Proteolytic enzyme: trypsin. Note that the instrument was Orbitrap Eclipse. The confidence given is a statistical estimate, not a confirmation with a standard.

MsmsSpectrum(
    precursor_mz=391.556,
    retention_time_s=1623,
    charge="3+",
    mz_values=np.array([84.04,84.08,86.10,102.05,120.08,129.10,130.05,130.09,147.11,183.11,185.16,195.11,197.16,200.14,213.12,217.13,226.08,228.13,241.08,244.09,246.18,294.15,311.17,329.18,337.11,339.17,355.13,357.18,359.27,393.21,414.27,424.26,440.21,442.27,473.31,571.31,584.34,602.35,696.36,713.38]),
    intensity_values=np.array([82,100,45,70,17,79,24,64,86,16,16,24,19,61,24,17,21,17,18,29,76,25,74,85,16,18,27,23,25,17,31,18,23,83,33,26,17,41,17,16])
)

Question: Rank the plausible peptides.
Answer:
1. KAELEENLVK (confidence 99%)

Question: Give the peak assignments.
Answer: {"imm E-H2O": 84.04, "imm K-NH3": 84.08, "imm L/I": 86.10, "imm E": 102.05, "y1-H2O": 129.10, "y1-NH3": 130.09, "y1": 147.11, "b2-NH3": 183.11, "b2": 200.14, "b4-NH3++": 213.12, "EN-H2O internal": 226.08, "NL internal": 228.13, "EN internal": 244.09, "y2": 246.18, "b3-H2O": 311.17, "b3": 329.18, "ENL-H2O internal": 339.17, "ENL internal": 357.18, "y3": 359.27, "a4": 414.27, "b4-H2O": 424.26, "b4": 442.27, "y4": 473.31, "b5": 571.31, "y5-H2O": 584.34, "y5": 602.35, "y6-H2O": 713.38}

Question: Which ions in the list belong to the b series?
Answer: b2, b3, b4 and b5.

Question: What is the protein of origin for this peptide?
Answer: Uncharacterized protein (KIW84_074098, A0A9D4VSV0, Pisum sativum), residues 997 to 1006.

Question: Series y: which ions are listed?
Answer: y1, y2, y3, y4 and y5.